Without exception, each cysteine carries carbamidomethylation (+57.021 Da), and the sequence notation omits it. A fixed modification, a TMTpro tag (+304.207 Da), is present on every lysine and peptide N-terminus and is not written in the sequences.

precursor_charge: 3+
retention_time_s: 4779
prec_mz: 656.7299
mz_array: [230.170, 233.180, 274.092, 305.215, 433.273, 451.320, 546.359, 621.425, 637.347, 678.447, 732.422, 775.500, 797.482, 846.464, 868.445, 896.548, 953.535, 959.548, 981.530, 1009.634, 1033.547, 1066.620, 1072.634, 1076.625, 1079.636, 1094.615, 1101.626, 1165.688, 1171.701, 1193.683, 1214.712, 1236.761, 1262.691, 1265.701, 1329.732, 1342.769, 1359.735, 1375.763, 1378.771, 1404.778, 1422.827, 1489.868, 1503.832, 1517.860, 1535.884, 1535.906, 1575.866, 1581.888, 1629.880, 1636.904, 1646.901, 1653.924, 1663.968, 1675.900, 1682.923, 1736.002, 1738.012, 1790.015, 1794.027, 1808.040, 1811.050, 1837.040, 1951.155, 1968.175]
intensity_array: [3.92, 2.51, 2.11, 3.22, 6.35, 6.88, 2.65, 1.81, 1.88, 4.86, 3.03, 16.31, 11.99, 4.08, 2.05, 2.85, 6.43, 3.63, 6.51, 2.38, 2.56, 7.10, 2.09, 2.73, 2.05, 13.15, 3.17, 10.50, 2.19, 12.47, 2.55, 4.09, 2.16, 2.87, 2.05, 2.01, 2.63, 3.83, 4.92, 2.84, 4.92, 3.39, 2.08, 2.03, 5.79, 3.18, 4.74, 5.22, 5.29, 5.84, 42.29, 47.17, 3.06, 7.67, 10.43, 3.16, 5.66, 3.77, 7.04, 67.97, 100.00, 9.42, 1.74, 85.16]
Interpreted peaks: no ion series assigned
Likeliest peptide: not identified
Neutral mass: 1967.168 Da

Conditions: The sample was obtained from Rattus norvegicus. Sample details: material: hippocampus; time: aged (70 weeks old at start); tmt mix: ethanol gavage and water gavage rats; fraction: 10. Protease: trypsin. Instrument for these spectra: Q Exactive HF.